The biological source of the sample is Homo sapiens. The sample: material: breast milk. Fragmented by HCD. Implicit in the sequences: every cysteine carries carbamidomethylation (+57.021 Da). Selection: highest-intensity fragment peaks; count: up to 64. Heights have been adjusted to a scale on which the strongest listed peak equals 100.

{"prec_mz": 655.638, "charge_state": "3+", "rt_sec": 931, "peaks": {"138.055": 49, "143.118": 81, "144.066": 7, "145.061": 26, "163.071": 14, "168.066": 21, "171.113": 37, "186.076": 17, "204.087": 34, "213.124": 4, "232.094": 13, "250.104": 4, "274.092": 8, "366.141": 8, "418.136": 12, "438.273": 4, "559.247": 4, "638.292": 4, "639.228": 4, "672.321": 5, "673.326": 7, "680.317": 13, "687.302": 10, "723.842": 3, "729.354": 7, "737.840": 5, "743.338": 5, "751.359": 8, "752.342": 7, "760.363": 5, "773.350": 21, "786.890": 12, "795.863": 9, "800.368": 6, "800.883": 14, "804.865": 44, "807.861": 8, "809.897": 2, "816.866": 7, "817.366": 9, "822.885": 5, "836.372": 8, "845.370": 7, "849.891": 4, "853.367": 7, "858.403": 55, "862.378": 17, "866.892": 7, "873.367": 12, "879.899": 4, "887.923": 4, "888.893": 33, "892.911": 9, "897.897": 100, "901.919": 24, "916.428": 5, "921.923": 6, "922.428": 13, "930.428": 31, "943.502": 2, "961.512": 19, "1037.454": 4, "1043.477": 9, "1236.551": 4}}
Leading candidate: AVADTRDQADGSRASVDSGS, 99%
PTMs: none; Molecular formula: C75H125N27O35; Calculated monoisotopic mass: 1963.8831 Da; Explained intensity: 62%; Protein: Polymeric immunoglobulin receptor (PIGR, P01833); Organism: Homo sapiens
Peak labels: [(163.071, "y2"), (250.104, "y3"), (922.428, "y10"), (1037.454, "y11"), (1236.551, "y13"), (804.865, "y16(2+)"), (862.378, "y17(2+)"), (897.897, "y18(2+)"), (171.113, "b2"), (729.354, "b7"), (1043.477, "b10"), (672.321, "b13(2+)"), (751.359, "b15(2+)"), (800.883, "b16(2+)"), (858.403, "b17(2+)"), (901.919, "b18(2+)"), (930.428, "b19(2+)"), (145.061, "y2-H2O"), (232.094, "y3-H2O"), (760.363, "y8-H2O"), (795.863, "y16-H2O(2+)"), (853.367, "y17-H2O(2+)"), (888.893, "y18-H2O(2+)"), (849.891, "b17-NH3(2+)"), (892.911, "b18-H2O(2+)"), (921.923, "b19-NH3(2+)"), (143.118, "a2")]